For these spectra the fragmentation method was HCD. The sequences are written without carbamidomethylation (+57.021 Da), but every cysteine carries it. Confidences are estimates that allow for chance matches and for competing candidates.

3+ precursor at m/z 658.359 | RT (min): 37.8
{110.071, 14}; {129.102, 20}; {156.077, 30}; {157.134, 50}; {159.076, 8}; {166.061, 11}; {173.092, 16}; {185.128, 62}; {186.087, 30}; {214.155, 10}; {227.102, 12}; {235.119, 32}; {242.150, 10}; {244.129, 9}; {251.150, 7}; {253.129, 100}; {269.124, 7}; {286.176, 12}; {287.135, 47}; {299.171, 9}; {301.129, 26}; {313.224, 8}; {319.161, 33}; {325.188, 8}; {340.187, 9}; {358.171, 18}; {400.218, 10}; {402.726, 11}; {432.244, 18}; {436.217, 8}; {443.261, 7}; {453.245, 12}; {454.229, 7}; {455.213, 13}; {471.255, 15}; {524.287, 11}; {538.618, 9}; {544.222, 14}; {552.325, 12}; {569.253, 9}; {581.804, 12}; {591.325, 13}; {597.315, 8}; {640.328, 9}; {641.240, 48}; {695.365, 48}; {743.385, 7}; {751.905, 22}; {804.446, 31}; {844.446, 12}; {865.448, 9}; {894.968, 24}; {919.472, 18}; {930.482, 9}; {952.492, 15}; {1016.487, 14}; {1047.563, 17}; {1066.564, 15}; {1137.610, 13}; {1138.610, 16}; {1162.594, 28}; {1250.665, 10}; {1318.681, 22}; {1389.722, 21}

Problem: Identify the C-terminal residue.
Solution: That is histidine (H).

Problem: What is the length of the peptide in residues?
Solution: 19 amino acid residues.

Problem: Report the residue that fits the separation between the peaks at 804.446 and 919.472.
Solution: A gap of 115.026 fits aspartate (D), residue mass 115.027.

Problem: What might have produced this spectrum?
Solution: IATGQIAGVDKDGRPLQPH
ID confidence: near certain, 99%
Other candidates: n/a

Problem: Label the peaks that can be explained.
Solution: y1 +H = 156.077, y2 +P = 253.129, y5 +PLQ = 591.325, y7 +GR = 804.446, y7 2+ = 402.726, y8 +D = 919.472, y9 +K = 1047.563, y9 2+ = 524.287, y10 +D = 1162.594, y10 2+ = 581.804, y12 +GV = 1318.681, y13 +A = 1389.722, y13 2+ = 695.365, y14 2+ +I = 751.905, y16 2+ +GQ = 844.446, y17 2+ +T = 894.968, y18 2+ +A = 930.482, b2 +IA = 185.128, b3 +T = 286.176, b5 +GQ = 471.255, y2-H2O = 235.119, b4-H2O = 325.188, b5-H2O = 453.245, b5-NH3 = 454.229, a2 = 157.134, a5 = 443.261, int. TG = 159.076, int. AT = 173.092, int. GQ = 186.087, int. QI-CO = 214.155, int. QI = 242.150, int. DK = 244.129, int. TGQ-H2O = 269.124, int. TGQ = 287.135, int. GQI = 299.171, int. ATGQ = 358.171, int. TGQI = 400.218, Imm-H = 110.071

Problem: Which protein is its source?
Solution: Echinoderm microtubule-associated protein-like 4 (EML4, Q9HC35), residues 324 to 342.

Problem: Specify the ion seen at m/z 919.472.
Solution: At m/z 919.472: y8, corresponding to the last 8 residues (DGRPLQPH), charge 1+.

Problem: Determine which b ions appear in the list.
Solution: b2, b3 and b5.